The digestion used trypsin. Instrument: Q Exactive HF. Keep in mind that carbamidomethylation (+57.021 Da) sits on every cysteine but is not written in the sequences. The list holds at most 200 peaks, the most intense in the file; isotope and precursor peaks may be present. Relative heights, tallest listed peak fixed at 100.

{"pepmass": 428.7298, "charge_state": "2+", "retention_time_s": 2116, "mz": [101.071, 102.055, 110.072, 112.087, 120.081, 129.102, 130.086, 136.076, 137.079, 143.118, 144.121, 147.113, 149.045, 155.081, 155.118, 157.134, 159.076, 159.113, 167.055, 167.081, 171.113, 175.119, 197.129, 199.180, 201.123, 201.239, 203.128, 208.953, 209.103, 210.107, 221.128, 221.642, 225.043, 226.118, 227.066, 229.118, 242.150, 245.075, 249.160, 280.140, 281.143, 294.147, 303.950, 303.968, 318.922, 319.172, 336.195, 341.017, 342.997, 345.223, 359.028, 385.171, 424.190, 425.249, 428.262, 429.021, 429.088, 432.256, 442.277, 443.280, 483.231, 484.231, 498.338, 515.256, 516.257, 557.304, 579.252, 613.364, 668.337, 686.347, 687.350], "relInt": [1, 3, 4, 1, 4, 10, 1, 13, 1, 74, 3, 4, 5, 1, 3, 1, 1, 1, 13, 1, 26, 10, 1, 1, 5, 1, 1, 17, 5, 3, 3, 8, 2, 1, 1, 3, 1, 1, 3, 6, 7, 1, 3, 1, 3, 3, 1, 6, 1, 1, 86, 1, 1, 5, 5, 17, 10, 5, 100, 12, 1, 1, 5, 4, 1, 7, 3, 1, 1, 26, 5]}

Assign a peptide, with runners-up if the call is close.
1) AVEDPGIR [0.99]

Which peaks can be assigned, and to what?
  442.277 y4
  143.118 a2
  171.113 b2
  686.347 y6
  443.280 y4 M+1
  175.119 y1
  221.642 y4++
  557.304 y5
  425.249 y4-NH3
  201.123 internal VE-CO
  687.350 y6 M+1
  102.055 imm E
  144.121 a2 M+1
  229.118 internal VE
  345.223 y3
  112.087 imm R-NH3
  668.337 y6-H2O
  227.066 internal ED-H2O
  155.081 internal PG
  245.075 internal ED

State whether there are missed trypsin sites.
No missed cleavages.

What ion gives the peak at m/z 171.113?
That's b2 at m/z 171.113, in other words the first 2 residues (AV), charge 1+.

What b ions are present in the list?
b2.